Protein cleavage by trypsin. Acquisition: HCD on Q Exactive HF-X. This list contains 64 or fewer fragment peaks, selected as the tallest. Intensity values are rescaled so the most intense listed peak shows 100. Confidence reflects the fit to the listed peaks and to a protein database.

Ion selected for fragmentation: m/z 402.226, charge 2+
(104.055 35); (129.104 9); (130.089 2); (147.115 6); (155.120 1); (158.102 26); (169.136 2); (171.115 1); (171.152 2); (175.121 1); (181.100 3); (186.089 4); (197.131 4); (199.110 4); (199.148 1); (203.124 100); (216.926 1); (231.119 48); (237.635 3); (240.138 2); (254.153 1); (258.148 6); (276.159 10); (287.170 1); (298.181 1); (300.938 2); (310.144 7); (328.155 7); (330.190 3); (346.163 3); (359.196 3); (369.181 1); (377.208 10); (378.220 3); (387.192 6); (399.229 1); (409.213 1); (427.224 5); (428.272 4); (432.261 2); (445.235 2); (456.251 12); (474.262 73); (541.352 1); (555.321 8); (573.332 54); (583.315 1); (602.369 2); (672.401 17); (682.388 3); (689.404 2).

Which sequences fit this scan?
MVVPTEK [very high]

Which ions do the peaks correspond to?
104.055 imm. M | 129.104 y1-H2O | 130.089 y1-NH3 | 147.115 y1 | 169.136 internal-VP-CO | 171.115 internal-PT-CO | 171.152 internal-VV-CO | 181.100 internal-PT-H2O | 197.131 internal-VP | 199.110 internal-PT | 199.148 internal-VV | 203.124 a2 | 231.119 b2 | 237.635 y4 2+ | 258.148 y2-H2O | 276.159 y2 | 287.170 y5 2+ | 298.181 internal-VPT | 310.144 internal-PTE-H2O | 328.155 internal-PTE | 330.190 b3 | 359.196 y3-H2O | 377.208 y3 | 427.224 internal-VPTE | 456.251 y4-H2O | 474.262 y4 | 555.321 y5-H2O | 573.332 y5 | 672.401 y6